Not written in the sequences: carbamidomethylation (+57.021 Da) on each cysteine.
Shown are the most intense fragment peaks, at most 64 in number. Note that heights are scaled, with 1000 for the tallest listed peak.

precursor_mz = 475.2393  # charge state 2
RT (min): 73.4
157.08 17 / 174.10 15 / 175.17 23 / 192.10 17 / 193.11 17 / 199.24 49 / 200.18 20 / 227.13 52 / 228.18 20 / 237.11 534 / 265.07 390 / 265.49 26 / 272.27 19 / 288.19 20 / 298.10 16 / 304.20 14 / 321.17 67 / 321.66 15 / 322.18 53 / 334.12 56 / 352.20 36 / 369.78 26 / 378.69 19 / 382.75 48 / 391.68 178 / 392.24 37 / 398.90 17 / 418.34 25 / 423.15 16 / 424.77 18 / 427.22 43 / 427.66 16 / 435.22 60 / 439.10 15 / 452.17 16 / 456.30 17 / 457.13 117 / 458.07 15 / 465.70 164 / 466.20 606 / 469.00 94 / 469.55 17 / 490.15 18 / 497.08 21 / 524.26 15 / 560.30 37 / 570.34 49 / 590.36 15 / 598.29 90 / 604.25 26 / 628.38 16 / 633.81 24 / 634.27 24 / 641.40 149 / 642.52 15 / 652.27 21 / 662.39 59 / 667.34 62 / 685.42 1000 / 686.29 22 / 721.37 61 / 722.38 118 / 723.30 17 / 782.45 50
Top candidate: TYSYFLR
Probability: 99%
Mods: none | Formula: C46H64N10O12 | Backbone bonds with an ion: 5 of 6 | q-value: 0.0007 | From protein: G-protein coupled receptors family 3 profile domain-containing protein (AB1Y20_019738, A0AB34JVB2) | Precursor neutral mass: 948.464 Da | Stretches of unproven order: T1-Y2
Identified fragments:
m/z 175.17: y(1)+
m/z 435.22: y(3)+
m/z 598.29: y(4)+
m/z 685.42: y(5)+
m/z 265.07: b(2)+
m/z 352.20: b(3)+
m/z 662.39: b(5)+
m/z 667.34: y(5)-H2O+
m/z 334.12: b(3)-H2O+
m/z 497.08: b(4)-H2O+
m/z 237.11: a(2)+
m/z 634.27: a(5)+
m/z 466.20: p-H2O++
m/z 686.29: y(5)+ M+1

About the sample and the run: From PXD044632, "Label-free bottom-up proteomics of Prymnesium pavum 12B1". Sample: Prymnesium parvum. Sample conditions: strain: 12B1; material: lyophilized cell pellet; extract: tryptic peptides (urea/SDS lysate). Proteolysis: trypsin. How were the spectra acquired? On Orbitrap Fusion, using CID. Fragment masses are of low resolution, good to about 0.5 m/z.